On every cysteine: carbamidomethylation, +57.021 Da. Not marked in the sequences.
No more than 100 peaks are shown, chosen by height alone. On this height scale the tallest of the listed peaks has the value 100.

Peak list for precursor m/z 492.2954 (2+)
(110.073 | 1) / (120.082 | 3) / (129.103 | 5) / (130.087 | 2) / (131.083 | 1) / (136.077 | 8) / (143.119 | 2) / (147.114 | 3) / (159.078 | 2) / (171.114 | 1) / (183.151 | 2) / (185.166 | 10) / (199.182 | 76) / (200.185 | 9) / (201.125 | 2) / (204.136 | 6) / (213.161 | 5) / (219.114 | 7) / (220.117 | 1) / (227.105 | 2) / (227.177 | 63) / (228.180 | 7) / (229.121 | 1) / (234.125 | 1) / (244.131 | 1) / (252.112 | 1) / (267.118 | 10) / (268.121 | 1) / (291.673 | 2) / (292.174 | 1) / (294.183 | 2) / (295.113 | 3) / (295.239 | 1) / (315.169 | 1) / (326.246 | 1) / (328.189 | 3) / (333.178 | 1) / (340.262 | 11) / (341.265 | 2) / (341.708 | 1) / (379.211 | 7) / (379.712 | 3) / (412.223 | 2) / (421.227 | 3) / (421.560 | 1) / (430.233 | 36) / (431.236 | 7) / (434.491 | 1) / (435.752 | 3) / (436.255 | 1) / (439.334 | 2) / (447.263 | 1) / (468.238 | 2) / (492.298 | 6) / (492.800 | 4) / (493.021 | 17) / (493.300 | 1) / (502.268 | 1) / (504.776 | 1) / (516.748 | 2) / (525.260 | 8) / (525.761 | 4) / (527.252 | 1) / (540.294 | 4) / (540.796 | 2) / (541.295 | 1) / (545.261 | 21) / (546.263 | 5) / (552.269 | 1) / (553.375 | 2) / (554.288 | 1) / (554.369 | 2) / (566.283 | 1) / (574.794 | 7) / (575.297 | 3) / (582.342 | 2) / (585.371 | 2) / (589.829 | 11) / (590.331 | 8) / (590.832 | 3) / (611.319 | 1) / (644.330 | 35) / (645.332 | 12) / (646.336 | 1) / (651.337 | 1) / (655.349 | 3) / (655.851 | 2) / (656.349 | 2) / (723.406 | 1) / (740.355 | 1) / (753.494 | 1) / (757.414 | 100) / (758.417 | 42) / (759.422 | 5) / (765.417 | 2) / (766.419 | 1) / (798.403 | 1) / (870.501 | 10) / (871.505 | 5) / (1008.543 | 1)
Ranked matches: {"LLLVDPEGK": "high"}
PTMs: none | Formula: C45H78N10O14 | Monoisotopic mass: 982.5699 Da | Matched intensity: 76% | Source protein: SHC-transforming protein 4 (SHC4, Q6S5L8) | Residues: 571-579 | Species: Homo sapiens | Precursor neutral mass: 982.576 Da
Matched peaks: 757.414 = y7, 199.182 = a2, 227.177 = b2, 758.417 = y7 iso1, 430.233 = y4, 644.330 = y6, 545.261 = y5, 645.332 = y6 iso1, 340.262 = b3, 870.501 = y8, 185.166 = int LV-CO, 200.185 = a2 iso1, 228.180 = b2 iso1, 431.236 = y4 iso1, 379.211 = y7^2, 492.298 = precursor^2, 204.136 = y2, 546.263 = y5 iso1, 871.505 = y8 iso1, 213.161 = int LV, 759.422 = y7 iso2, 129.103 = y1-H2O, 492.800 = precursor^2 iso1, 379.712 = y7^2 iso1, 147.114 = y1, 328.189 = int LVD, 435.752 = y8^2, 341.265 = b3 iso1, 412.223 = y4-H2O, 227.105 = int PE, 130.087 = y1-NH3, 439.334 = b4, 646.336 = y6 iso2, 527.252 = y5-H2O, 436.255 = y8^2 iso1, 493.300 = precursor^2 iso2, 333.178 = y3, 315.169 = y3-H2O, 326.246 = int LLV

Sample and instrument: Sample species: Homo sapiens. These are HCD spectra.